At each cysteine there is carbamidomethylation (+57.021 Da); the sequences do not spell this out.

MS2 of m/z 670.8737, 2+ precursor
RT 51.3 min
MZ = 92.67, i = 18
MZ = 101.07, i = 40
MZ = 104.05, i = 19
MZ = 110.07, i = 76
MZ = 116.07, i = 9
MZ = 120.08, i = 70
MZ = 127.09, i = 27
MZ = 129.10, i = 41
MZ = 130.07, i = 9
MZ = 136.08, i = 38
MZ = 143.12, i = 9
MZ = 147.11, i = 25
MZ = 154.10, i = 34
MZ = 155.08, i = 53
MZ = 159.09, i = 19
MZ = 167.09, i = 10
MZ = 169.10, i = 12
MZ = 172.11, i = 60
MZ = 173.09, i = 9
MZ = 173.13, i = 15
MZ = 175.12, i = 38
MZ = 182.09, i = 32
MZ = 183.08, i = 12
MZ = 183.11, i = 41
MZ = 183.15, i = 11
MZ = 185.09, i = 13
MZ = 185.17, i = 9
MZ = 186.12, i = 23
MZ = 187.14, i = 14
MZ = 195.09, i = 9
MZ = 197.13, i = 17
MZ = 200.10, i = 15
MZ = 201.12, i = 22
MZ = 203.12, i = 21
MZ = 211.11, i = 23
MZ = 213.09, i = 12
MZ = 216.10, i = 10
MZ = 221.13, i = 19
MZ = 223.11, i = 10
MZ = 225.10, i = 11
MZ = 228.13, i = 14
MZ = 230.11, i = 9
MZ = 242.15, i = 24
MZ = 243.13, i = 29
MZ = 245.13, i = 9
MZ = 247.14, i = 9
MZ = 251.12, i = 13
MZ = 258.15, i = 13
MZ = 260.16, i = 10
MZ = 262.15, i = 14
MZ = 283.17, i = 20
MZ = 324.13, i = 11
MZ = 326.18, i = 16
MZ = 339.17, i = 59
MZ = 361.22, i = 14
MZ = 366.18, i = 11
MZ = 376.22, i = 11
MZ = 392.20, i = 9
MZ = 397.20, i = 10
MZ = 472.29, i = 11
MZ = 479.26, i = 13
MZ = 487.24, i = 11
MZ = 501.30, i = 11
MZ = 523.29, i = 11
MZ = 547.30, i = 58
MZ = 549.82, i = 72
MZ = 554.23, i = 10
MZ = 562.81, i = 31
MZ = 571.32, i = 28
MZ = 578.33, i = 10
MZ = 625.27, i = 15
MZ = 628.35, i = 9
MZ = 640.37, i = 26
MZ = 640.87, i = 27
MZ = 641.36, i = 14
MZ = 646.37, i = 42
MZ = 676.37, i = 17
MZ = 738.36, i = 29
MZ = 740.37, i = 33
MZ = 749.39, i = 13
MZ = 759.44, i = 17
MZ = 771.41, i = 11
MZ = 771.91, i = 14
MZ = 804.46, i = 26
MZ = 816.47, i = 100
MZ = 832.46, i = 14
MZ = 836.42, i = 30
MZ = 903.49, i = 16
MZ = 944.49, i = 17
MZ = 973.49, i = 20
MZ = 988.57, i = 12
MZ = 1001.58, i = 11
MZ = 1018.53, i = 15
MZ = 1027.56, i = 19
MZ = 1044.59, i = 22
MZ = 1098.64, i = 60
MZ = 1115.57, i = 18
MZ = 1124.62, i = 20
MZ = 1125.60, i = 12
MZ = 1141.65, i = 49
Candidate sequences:
- QAPGK[Carbamyl]GLVWVSR (fairly high)
Modified residues: carbamylation on K5 | Molecular formula: C60H97N19O16 | Matched intensity: 29% | Bond coverage: 9 of 11 | Source protein: Immunoglobulin heavy variable 3-74 (IGHV3-74, A0A0B4J1X5) | Protein's organism: Homo sapiens | Measured neutral mass: 1339.733 Da | Residues whose order the peaks leave open: Q1-A2, G4-K5
Peaks accounted for: a1 = 101.07, imm(W) = 159.09, a2 = 172.11, y1 = 175.12, b2-H2O = 182.09, b2-NH3 = 183.08, b2 = 200.10, y2-NH3 = 245.13, y2 = 262.15, internal PGK[Carbamyl] = 326.18, y3 = 361.22, y4 = 547.30, y10-NH3++ = 562.81, y10++ = 571.32, y5-H2O = 628.35, y5 = 646.37, y6 = 759.44, y7 = 816.47, y9-NH3 = 1027.56, y9 = 1044.59, y10-NH3 = 1124.62, y10 = 1141.65

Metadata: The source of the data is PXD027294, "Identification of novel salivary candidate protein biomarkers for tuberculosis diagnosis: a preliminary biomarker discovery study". The specimen is from Homo sapiens. Saliva from people presenting with symptoms suggestive of tuberculosis was profiled by label-free shotgun proteomics to find candidate diagnostic protein biomarkers. Eleven confirmed TB cases were age-matched with eleven patients with other respiratory diseases, and pooled TB and non-TB samples were also run. Recorded for this sample: material: saliva. The digest was prepared with trypsin. Measured on Q Exactive (HCD).